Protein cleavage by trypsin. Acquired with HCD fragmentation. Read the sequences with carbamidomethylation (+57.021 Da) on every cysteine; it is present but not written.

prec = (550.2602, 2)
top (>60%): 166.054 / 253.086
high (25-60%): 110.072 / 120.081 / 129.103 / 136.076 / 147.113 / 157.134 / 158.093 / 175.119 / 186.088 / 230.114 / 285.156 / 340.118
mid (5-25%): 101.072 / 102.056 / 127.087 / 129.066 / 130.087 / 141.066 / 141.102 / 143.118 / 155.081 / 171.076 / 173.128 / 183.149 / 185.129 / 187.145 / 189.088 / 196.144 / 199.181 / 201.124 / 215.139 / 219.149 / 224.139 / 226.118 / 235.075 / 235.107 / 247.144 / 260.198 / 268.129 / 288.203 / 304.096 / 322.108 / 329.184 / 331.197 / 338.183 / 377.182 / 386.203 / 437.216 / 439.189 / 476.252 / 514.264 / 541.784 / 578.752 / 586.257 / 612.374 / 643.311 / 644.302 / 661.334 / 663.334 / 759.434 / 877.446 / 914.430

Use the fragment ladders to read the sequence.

The neutral mass of the precursor (m/z 550.2602, 2+) is 1098.506 Da.

y series, read from the C-terminus, beginning at water plus a proton (19.018):
y1 166.054: +147.036 = M(+15.99)
y2 253.086: +87.032 = S
y3 340.118: +87.032 = S
y4 439.189: +99.071 = V
y5 586.257: +147.068 = F
y ion 914.430: +328.173 = an unresolved gap
MH+ - last y ion: 185.08 = possibly A + N, or G + Q

Start at 1.007 (a proton) and follow the b series from the N-terminus:
b2 186.088: +185.081 = possibly A + N, or G + Q
b3 285.156: +99.068 = V
b4 386.203: +101.047 = T
b5 514.264: +128.061 = Q
b6 661.334: +147.070 = F

Putting the steps together: [185.081]VTQFVSSM[Oxidation]. This is not a full sequence.

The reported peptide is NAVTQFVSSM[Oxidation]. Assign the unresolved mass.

185.081 Da is NA, whose residues add up to 185.080.
Total: 1098.502 Da calculated, 1098.506 Da from the precursor.

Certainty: firm
Ion assignments:
immonium Q: 101.072
y1-CH4SO: 102.056
immonium F: 120.081
a2: 158.093
y1: 166.054
int VT-CO: 173.128
b2: 186.088
y2-CH4SO: 189.088
int VT: 201.124
int FV-CO: 219.149
int TQ: 230.114
y2-H2O: 235.075
int FV: 247.144
y2: 253.086
b3-NH3: 268.129
b3: 285.156
y3-H2O: 322.108
int VTQ: 329.184
y3: 340.118
int TQF: 377.182
b4: 386.203
y4: 439.189
int VTQF: 476.252
b5: 514.264
y5: 586.257
b6-NH3: 644.302
b6: 661.334
y8: 914.430